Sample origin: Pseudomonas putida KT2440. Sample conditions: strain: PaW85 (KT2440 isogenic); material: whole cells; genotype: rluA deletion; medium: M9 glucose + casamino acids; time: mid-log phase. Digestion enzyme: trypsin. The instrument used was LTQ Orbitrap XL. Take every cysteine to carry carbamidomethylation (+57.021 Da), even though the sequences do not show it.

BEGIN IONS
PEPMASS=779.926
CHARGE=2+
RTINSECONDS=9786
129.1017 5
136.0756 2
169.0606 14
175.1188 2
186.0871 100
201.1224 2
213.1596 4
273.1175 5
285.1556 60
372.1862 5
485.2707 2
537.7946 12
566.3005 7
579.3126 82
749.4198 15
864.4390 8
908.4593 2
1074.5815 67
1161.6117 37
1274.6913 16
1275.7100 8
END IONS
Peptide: GQVLSPLDGIPYTAK
Estimated probability: 0.99
Modified residues: none
Intensity explained: 93%
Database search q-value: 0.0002
Peaks accounted for: 129.1017 y1-H2O; 136.0756 Y immonium; 169.0606 b2-NH3; 186.0871 b2; 201.1224 y2-NH3; 213.1596 VL internal; 285.1556 b3; 485.2707 b5; 537.7946 y10(2+); 579.3126 y5; 749.4198 y7; 864.4390 y8; 1074.5815 y10; 1161.6117 y11; 1274.6913 y12